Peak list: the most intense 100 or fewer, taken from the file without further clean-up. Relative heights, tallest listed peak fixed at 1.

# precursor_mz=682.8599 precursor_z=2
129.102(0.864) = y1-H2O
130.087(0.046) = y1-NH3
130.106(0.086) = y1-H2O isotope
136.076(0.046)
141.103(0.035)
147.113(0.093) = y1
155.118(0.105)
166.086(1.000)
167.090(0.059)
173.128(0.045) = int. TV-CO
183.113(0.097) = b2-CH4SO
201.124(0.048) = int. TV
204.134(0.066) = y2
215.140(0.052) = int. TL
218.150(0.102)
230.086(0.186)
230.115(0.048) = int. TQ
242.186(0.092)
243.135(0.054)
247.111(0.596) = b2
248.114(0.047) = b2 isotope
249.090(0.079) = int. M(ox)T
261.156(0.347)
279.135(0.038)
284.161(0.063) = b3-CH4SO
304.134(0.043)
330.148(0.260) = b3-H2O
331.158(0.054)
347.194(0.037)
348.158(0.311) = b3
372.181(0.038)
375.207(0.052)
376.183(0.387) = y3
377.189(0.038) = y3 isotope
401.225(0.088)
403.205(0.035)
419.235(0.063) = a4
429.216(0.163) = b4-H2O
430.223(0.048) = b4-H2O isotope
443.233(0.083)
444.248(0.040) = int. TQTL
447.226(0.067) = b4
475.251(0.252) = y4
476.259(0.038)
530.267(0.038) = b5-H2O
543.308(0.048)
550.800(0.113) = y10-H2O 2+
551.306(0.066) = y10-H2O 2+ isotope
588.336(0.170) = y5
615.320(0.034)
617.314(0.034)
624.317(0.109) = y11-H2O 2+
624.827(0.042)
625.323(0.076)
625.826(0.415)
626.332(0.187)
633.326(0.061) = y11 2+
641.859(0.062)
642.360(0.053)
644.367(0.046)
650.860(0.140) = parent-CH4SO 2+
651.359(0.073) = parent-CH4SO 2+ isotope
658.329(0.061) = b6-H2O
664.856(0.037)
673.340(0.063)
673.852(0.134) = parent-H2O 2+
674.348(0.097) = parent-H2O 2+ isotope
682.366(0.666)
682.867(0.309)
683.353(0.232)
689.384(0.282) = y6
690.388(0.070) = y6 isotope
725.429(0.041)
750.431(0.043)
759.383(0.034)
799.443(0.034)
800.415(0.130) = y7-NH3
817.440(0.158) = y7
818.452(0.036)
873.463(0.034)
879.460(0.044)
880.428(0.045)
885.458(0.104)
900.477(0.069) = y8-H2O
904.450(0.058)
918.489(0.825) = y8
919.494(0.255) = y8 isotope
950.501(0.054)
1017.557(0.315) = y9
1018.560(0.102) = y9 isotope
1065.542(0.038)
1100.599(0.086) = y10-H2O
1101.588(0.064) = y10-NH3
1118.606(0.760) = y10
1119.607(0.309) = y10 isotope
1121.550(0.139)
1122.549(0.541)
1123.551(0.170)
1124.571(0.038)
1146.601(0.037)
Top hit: VM(ox)TVTQTLVD(cam)GK
Chance of being right: 0.70
Could also be: another sequence or form (0.30)

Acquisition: Origin (species): Scophthalmus maximus. Sample details: material: liver lipid droplets; time: 48 hours post-injection; treatment: PBS injection (control). Proteins were cut into peptides with trypsin. Acquired on Q Exactive HF with HCD.